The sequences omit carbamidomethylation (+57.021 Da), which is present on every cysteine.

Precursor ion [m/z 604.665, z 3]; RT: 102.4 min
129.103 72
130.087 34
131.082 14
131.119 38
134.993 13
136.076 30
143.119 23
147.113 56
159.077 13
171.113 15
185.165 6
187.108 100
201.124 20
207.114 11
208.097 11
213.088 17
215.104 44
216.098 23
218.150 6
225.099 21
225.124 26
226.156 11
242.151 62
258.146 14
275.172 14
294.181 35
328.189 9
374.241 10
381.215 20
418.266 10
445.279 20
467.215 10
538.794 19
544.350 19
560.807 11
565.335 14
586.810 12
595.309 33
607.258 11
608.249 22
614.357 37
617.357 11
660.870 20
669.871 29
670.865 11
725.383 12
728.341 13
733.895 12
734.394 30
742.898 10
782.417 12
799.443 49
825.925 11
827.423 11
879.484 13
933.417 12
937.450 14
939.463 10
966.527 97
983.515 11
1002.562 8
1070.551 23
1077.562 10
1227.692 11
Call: DVLQEPKTEDIVAVQK (confident, 99%)
Modified residues: none
Elemental formula: C79H134N20O28
Backbone bonds with an ion: 9 of 15
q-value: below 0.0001
Protein: Neprilysin (Mme, Q61391)
Location: 120-135
Peak assignments: 147.113 [y1], 275.172 [y2], 374.241 [y3], 445.279 [y4], 544.350 [y5], 1002.562 [y9], 1227.692 [y11], 614.357 [y11^2+], 742.898 [y13^2+], 799.443 [y14^2+], 215.104 [b2], 328.189 [b3], 129.103 [y1-18], 130.087 [y1-17], 258.146 [y2-17], 669.871 [y12-18^2+], 733.895 [y13-18^2+], 734.394 [y13-17^2+], 187.108 [a2]

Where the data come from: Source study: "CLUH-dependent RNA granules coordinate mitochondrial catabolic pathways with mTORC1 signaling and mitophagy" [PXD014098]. The sample derives from Mus musculus. The sample: material: primary hepatocytes; genotype: liver-specific Cluh knockout. The protease here was trypsin. MS2 spectra: HCD, acquired on Q Exactive.